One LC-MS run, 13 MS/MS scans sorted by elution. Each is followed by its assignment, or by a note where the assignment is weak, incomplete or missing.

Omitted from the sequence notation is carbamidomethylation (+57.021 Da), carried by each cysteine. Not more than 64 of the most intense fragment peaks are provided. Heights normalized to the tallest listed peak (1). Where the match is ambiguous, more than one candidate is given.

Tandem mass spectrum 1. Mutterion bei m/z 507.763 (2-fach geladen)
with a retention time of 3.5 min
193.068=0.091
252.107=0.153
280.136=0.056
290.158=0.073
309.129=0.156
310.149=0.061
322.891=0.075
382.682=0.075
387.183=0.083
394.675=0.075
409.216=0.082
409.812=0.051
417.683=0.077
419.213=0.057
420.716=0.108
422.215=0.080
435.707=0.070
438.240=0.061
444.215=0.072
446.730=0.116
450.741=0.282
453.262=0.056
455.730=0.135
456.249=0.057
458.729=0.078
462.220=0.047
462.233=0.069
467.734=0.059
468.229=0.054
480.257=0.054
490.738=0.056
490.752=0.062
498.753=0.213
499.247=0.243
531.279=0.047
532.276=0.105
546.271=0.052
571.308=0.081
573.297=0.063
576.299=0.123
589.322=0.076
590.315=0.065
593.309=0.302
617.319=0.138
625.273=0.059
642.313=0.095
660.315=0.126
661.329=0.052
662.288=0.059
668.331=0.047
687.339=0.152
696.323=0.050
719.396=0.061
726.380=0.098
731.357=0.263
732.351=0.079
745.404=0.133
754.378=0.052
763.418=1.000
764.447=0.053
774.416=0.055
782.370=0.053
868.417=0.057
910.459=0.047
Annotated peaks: 456.249: y4 | 593.309: y5 +H | 763.418: y7 +GI | 450.741: y8^2 +H | 252.107: b2 +NH | 309.129: b3 +G | 422.215: b4 +I | 280.136: b5^2 +H | 660.315: b6 +T | 731.357: b7 +A | 868.417: b8 +H | 438.240: y4-H2O | 576.299: y5-NH3 | 745.404: y7-H2O | 642.313: b6-H2O | 498.753: prec-H2O^2 | 499.247: prec-NH3^2 | 310.149: int(HTA) | 409.216: int(GIHT)
Ranking:
#1 NHGIHTAHK	very strong
Modified residues: none; Elemental formula: C43H67N17O12; Share of listed intensity explained: 52%; Cleavages seen: 8 of 8; Protein match: Isoform 2 of Low molecular weight phosphotyrosine protein phosphatase (ACP1, P24666-2); Measured neutral mass: 1013.511 Da

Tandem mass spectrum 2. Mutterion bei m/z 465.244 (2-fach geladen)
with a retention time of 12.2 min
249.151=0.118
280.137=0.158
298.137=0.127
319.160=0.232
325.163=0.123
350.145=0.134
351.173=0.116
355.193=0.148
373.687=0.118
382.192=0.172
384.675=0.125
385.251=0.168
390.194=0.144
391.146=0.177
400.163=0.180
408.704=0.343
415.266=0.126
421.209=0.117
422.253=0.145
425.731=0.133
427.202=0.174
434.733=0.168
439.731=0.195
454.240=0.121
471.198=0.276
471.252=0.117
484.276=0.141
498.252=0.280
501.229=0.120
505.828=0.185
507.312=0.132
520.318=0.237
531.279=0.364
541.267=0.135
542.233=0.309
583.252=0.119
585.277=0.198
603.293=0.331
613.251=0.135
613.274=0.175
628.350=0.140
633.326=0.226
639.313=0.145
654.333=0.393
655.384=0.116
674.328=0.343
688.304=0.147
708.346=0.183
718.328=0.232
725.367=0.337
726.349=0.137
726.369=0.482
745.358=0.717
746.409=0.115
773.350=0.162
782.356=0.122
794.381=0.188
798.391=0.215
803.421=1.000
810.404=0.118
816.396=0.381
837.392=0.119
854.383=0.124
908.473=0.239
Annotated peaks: 319.160: y3 +DGK | 603.293: y5 +HF | 674.328: y6 +A | 745.358: y7 +A | 816.396: y8 +A | 408.704: y8^2 | 726.349: b7 | 585.277: y5-H2O | 798.391: y8-H2O | 708.346: b7-H2O | 280.137: int(AAH) | 351.173: int(AAAH) | 471.198: int(AHFD)
Ranking:
#1 LAAAHFDGK	very strong
Modified residues: none; Elemental formula: C42H64N12O12; Share of listed intensity explained: 27%; Cleavages seen: 6 of 8; Protein match: NmrA-like family domain-containing protein 1 (NMRAL1, Q9HBL8); Measured neutral mass: 928.473 Da

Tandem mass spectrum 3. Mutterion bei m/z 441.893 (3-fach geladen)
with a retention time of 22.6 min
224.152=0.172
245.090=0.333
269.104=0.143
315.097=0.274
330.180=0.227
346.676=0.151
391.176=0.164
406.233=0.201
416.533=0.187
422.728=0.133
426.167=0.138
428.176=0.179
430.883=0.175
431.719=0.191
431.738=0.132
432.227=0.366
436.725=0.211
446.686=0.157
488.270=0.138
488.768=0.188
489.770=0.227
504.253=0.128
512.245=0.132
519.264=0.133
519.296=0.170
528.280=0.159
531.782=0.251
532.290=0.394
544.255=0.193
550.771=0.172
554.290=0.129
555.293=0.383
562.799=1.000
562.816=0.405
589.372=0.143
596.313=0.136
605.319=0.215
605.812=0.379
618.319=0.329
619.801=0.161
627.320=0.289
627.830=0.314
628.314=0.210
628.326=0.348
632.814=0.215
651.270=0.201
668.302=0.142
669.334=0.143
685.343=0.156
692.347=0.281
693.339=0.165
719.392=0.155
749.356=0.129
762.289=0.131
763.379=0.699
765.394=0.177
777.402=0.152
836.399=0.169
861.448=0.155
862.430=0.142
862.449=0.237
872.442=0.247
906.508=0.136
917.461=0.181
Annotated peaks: 555.293: y5 | 692.347: y6 +H | 346.676: y6^2 | 763.379: y7 +A | 862.449: y8 +V | 488.270: y9^2 +I | 531.782: y10^2 +S | 605.319: y11^2 +F | 422.728: y8-H2O^2 | 596.313: y11-H2O^2 | 245.090: b2-NH3
Ranking:
#1 NFSIVAHVDHGK	very strong
Modified residues: none; Elemental formula: C59H90N18O17; Share of listed intensity explained: 21%; Cleavages seen: 7 of 11; Protein match: Translation factor GUF1, mitochondrial (GUF1, Q8N442); Measured neutral mass: 1322.657 Da

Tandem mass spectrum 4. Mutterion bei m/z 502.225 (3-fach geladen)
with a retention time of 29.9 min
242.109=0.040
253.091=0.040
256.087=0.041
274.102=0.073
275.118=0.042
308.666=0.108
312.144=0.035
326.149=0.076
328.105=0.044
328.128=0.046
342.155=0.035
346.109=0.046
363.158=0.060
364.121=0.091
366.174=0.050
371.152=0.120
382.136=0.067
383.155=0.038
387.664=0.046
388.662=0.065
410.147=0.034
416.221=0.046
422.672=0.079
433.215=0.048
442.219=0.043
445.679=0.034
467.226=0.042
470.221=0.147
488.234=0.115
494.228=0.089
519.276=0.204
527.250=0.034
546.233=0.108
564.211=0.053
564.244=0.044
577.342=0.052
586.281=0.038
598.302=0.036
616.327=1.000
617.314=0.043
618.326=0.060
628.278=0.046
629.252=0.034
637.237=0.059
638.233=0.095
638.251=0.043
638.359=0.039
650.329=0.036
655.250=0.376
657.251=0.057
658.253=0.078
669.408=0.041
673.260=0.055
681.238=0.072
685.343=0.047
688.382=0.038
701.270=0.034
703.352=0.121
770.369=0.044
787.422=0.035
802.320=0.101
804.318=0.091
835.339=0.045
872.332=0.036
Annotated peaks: 519.276: y5 | 616.327: y6 +P | 308.666: y6^2 | 703.352: y7 +S | 382.136: b3 +EDH | 655.250: b5 +LC | 328.128: b5^2 | 802.320: b6 +F | 685.343: y7-H2O | 364.121: b3-H2O | 637.237: b5-H2O | 253.091: int(DH) | 274.102: int(GSE) | 366.174: int(DHL) | 470.221: int(PGSEV)
Ranking:
#1 EDHLCFSPGSEVK	strong
Modified residues: only the fixed ones; Elemental formula: C64H97N17O23S; Share of listed intensity explained: 49%; Cleavages seen: 5 of 12; Protein match: Galectin-2 (LGALS2, P05162); Measured neutral mass: 1503.653 Da

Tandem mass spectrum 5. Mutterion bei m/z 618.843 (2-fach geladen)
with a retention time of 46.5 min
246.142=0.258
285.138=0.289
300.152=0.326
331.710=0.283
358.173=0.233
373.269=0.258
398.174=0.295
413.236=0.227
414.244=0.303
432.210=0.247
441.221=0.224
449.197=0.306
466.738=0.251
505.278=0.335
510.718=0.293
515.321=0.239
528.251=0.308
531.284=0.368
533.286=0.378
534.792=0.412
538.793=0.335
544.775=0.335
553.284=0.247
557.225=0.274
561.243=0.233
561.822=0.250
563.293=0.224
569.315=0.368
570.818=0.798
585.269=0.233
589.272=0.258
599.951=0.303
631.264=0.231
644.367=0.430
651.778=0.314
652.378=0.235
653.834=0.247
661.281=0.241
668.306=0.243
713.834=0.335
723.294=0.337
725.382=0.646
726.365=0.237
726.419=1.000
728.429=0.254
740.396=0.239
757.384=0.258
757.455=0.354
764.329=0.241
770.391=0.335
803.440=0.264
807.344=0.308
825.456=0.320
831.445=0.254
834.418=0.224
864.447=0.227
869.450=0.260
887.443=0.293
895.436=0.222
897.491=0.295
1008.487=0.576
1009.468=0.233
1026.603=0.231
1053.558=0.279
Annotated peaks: 515.321: y4 | 726.419: y7 +GPG | 505.278: y9^2 +PW | 569.315: y11^2 +AG | 652.378: y6-NH3
Ranking:
#1 VAGPWGPGLVQR	strong
Modified residues: none; Elemental formula: C57H89N17O14; Share of listed intensity explained: 11%; Cleavages seen: 4 of 11; Protein match: (Lyso)-N-acylphosphatidylethanolamine lipase (ABHD4, Q8TB40); Measured neutral mass: 1235.671 Da

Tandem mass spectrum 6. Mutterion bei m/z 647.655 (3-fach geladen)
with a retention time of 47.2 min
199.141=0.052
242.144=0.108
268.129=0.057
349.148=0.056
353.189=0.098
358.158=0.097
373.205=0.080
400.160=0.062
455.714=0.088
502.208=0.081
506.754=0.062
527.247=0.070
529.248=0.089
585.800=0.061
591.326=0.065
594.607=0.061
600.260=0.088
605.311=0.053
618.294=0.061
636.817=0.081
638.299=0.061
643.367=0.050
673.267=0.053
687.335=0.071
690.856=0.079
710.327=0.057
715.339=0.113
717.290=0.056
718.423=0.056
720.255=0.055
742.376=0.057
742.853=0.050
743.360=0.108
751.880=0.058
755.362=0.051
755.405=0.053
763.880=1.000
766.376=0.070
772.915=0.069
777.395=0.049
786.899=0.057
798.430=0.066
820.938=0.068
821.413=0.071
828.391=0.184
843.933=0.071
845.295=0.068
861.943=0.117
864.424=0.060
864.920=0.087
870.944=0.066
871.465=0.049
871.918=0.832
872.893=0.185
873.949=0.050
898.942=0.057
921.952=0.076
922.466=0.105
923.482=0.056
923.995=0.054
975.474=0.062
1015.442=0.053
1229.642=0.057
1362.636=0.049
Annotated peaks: 605.311: y5 | 585.800: y10^2 | 715.339: y13^2 +AMG | 763.880: y14^2 +P | 828.391: y15^2 +E | 871.918: y16^2 +S | 199.141: b2 +VV | 755.362: y14-NH3^2
Ranking:
#1 VVSEPAMGHSDLLELESK	strong
Modified residues: none; Elemental formula: C83H137N21O30S; Share of listed intensity explained: 37%; Cleavages seen: 6 of 17; Protein match: Intraflagellar transport protein 81 homolog (IFT81, Q8WYA0); Measured neutral mass: 1939.943 Da

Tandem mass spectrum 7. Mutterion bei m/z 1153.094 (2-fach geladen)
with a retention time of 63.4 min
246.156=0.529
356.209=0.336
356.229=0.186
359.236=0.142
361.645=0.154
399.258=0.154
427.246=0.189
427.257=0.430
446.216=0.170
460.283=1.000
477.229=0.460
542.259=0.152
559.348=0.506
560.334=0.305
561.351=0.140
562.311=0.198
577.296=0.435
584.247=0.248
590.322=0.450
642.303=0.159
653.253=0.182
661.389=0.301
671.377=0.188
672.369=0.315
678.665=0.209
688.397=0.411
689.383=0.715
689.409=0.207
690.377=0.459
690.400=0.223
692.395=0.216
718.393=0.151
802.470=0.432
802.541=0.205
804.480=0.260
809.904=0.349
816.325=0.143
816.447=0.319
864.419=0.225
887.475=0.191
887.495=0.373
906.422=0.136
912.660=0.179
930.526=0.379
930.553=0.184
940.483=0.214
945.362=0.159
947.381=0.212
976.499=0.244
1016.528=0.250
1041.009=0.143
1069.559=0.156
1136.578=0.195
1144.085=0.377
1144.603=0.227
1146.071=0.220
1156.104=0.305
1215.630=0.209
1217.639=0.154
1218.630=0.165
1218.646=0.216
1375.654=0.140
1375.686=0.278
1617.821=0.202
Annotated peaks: 246.156: y2 +AR | 359.236: y3 +I | 460.283: y4 +T | 559.348: y5 +V | 688.397: y6 +E | 816.447: y7 +Q | 887.495: y8 +A | 1016.528: y9 +E | 1215.630: y11 +QA | 1375.654: y12 +C | 427.257: b4 | 590.322: b5 +Y | 689.383: b6 +V | 802.470: b7 +I | 930.526: b8 +Q | 1218.630: b10 +CQ | 1617.821: b14 | 1069.559: y10-H2O | 671.377: b6-H2O | 399.258: a4 | 661.389: a6 | 1144.085: prec-H2O^2 | 1144.603: prec-NH3^2 | 477.229: int(IEAY)
Ranking:
#1 LIEAYVIQCQAEAQEVTIAR	very strong
Modified residues: only the fixed ones; Elemental formula: C100H165N27O33S; Share of listed intensity explained: 49%; Cleavages seen: 15 of 19; Protein match: BRO1 domain-containing protein BROX (BROX, Q5VW32); Measured neutral mass: 2304.173 Da

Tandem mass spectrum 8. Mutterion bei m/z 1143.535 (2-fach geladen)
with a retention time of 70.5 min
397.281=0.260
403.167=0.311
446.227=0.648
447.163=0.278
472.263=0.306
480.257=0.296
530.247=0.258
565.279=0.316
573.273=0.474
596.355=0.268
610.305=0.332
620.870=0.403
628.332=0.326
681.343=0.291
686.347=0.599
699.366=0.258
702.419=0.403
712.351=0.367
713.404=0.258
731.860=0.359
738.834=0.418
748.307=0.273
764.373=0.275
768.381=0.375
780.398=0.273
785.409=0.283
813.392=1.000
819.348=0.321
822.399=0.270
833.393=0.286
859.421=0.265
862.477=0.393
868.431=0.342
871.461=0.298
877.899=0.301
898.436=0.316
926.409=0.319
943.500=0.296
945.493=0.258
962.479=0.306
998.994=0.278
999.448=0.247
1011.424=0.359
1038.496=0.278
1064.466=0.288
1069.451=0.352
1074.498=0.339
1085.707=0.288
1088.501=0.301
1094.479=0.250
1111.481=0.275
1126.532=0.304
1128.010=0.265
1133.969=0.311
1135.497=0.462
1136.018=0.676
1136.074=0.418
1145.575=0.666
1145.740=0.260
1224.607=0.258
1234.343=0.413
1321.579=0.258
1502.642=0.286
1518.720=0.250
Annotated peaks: 998.994: y18^2 | 403.167: b3 +CEI | 573.273: b5 +GL | 686.347: b6 +I | 785.409: b7 +V | 943.500: b9 +GT
Ranking:
#1 CEIGLIVGTGTNACYMEELR	strong
Modified residues: only the fixed ones; Elemental formula: C95H156N26O33S3; Share of listed intensity explained: 10%; Cleavages seen: 6 of 19; Protein match: Hexokinase-3 (HK3, P52790); Measured neutral mass: 2285.055 Da

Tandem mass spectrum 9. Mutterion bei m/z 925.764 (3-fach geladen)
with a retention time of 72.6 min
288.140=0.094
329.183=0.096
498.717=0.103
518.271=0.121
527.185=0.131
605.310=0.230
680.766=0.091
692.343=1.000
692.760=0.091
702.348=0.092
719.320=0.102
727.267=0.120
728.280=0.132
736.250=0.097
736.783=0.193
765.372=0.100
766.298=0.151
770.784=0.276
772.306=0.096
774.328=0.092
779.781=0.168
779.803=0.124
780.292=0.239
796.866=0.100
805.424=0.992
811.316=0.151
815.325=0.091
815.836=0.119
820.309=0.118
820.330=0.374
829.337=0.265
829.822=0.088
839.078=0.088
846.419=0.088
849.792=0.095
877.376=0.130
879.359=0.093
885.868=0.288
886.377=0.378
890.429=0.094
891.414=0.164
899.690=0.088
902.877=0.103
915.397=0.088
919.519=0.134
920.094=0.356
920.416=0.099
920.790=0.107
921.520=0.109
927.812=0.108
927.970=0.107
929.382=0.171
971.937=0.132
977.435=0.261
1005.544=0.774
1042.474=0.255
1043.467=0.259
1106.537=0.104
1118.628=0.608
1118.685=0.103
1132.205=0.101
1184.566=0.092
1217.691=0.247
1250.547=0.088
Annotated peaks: 605.310: y5 | 692.343: y6 +S | 805.424: y7 +L | 1005.544: y9 +SL | 1118.628: y10 +I | 1217.691: y11 +V | 779.803: b15^2 | 829.337: b16^2 +V | 885.868: b17^2 +I | 929.382: b18^2 +S | 1042.474: b20^2 +LL | 527.185: b10-H2O^2 | 727.267: b14-H2O^2 | 770.784: b15-H2O^2 | 820.330: b16-H2O^2 | 877.376: b17-NH3^2 | 977.435: b19-NH3^2 | 920.094: prec-NH3^3 | 329.183: int(SLQ) | 886.377: b17^2+i
Ranking:
#1 EDDDGDHSSLQSGQSVISLLSSEELK	strong
Modified residues: none; Elemental formula: C113H183N31O50; Share of listed intensity explained: 58%; Cleavages seen: 7 of 25; Protein match: Pro-interleukin-16 (IL16, Q14005); Measured neutral mass: 2774.270 Da

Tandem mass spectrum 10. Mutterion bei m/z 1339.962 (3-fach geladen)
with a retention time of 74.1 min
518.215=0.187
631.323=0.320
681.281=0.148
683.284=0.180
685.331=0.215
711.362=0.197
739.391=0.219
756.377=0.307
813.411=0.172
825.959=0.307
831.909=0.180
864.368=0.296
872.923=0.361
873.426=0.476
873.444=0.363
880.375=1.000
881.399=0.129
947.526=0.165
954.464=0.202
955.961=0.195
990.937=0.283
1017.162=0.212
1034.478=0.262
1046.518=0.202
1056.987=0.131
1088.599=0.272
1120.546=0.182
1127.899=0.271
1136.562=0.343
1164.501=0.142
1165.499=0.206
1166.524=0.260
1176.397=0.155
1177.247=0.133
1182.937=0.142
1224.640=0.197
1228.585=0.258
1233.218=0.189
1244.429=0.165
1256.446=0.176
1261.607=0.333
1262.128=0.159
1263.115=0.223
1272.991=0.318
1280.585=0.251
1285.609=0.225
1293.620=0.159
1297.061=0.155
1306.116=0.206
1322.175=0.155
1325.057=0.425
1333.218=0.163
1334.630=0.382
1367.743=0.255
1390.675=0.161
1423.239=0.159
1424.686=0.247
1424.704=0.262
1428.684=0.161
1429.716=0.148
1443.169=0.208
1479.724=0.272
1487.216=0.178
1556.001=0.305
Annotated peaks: 1034.478: y10 | 1390.675: y14 | 872.923: y18^2 | 954.464: y19^2 +Y | 1261.607: y25^2 | 518.215: b6 | 681.281: b7 +Y | 880.375: b9 +QA | 1165.499: b12 +PST | 1285.609: y13-H2O | 873.426: y18^2+i
Ranking:
#1 QSSASGYQAPSTPSFPVSPAYYPGLSSPATSPSPDSAAFR	weak
Measured neutral mass: 4016.864 Da

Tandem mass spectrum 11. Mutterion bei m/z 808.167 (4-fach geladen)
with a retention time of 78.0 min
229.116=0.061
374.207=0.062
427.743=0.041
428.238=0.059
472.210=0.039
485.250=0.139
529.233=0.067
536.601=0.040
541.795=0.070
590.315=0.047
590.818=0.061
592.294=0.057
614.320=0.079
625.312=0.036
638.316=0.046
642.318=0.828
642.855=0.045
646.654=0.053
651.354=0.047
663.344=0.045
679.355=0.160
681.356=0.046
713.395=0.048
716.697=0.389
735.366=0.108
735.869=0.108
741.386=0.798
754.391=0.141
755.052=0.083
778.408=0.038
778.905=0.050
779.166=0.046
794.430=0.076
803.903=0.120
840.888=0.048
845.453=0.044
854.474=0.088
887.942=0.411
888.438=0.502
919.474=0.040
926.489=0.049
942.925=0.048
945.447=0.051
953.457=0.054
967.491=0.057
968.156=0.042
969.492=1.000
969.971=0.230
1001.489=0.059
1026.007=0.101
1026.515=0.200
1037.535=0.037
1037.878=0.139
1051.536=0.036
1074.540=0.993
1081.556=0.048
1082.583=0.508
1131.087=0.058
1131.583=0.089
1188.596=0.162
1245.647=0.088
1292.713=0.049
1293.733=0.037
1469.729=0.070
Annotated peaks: 845.453: y7 | 1469.729: y12 | 735.366: y12^2 | 803.903: y13^2 +H | 887.942: y15^2 +PA | 592.294: y15^3 | 646.654: y16^3 +Y | 1026.007: y17^2 +L | 1074.540: y18^2 +P | 716.697: y18^3 | 1131.087: y19^2 +L | 754.391: y19^3 | 1188.596: y20^2 +D | 472.210: b4 | 529.233: b5 +G | 642.318: b6 +I | 741.386: b7 +V | 854.474: b8 +L | 427.743: b8^2 | 969.492: b9 +D | 485.250: b9^2 | 1082.583: b10 +L | 541.795: b10^2 | 590.315: b11^2 +P | 1292.713: b12 +L | 713.395: a7 | 229.116: int(LD) | 374.207: int(PLY) | 679.355: int(PLYPAH) | 590.818: b11^2+i | 735.869: y12^2+i | 888.438: y15^2+i | 1026.515: y17^2+i | 1131.583: y19^2+i
Ranking:
#1 RAEDGIVLDLPLYPAHPQDFHEVEDLIK	strong
Modified residues: none; Elemental formula: C147H225N37O45; Share of listed intensity explained: 81%; Cleavages seen: 13 of 27; Protein match: Phenazine biosynthesis-like domain-containing protein (PBLD, P30039); Measured neutral mass: 3228.639 Da

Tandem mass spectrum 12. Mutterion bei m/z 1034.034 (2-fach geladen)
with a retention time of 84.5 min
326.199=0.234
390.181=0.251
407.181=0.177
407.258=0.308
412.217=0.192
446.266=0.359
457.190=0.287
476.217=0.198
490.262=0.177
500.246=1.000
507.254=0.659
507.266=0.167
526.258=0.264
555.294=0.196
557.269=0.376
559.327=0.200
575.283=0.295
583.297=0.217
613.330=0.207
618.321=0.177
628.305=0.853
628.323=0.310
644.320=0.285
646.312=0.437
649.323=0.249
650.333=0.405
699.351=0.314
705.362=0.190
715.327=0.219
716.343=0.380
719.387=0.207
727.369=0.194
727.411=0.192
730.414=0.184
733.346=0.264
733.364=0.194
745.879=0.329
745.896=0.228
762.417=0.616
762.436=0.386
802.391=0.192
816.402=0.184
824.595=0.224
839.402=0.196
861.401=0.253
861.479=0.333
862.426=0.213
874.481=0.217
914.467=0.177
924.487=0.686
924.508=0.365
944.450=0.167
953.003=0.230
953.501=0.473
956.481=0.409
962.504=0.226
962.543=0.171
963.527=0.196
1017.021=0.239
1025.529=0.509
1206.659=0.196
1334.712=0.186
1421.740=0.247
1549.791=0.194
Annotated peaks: 507.254: y4 | 649.323: y6 +AA | 762.417: y7 +L | 861.479: y8 +V | 962.543: y9 +T | 1206.659: y11 +IM | 1334.712: y13 +GA | 1421.740: y14 +S | 1549.791: y16 +GA | 575.283: b6 | 646.312: b7 +A | 733.346: b8 +S | 861.401: b10 +GA | 390.181: y3-H2O | 500.246: b5-H2O | 557.269: b6-H2O | 628.305: b7-H2O | 715.327: b8-H2O | 956.481: b11-H2O | 618.321: a7 | 1025.529: prec-NH3^2
Ranking:
#1 YGPSLGASGAIMTVLAAVCTK	very strong
Modified residues: only the fixed ones; Elemental formula: C90H151N23O28S2; Share of listed intensity explained: 42%; Cleavages seen: 10 of 20; Protein match: Presenilin-associated rhomboid-like protein, mitochondrial (PARL, Q9H300); Measured neutral mass: 2066.053 Da

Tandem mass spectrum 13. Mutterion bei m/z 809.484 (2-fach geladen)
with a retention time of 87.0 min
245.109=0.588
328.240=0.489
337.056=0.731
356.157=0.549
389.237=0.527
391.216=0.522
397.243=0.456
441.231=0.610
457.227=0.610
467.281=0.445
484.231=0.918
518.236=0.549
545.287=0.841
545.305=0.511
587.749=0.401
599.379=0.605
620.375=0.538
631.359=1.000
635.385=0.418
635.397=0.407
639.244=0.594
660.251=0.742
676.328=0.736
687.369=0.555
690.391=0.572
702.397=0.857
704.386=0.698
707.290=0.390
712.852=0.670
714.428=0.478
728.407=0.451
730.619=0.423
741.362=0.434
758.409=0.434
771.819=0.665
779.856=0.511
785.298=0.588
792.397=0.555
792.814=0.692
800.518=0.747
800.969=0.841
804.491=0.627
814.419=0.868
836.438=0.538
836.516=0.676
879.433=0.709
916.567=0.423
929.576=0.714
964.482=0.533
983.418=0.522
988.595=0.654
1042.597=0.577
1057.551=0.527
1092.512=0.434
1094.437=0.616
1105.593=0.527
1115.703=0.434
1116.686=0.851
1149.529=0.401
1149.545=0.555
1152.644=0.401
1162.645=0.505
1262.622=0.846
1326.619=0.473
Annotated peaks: 389.237: y3 +IEK | 690.391: y6 +TSL | 916.567: y8 +IL | 631.359: b5 | 702.397: b6 +A | 800.969: prec-NH3^2
Ranking:
#1 KNFIQAILTSLIEK	strong
Modified residues: none; Elemental formula: C75H128N18O21; Share of listed intensity explained: 11%; Cleavages seen: 4 of 13; Protein match: Transformation/transcription domain-associated protein (TRRAP, Q9Y4A5); Measured neutral mass: 1616.953 Da

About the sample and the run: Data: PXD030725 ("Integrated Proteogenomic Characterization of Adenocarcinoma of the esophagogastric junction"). The biological material was derived from Homo sapiens. The sample: material: esophagogastric junction tissue. Digestion: trypsin. Instrument used: autoflex.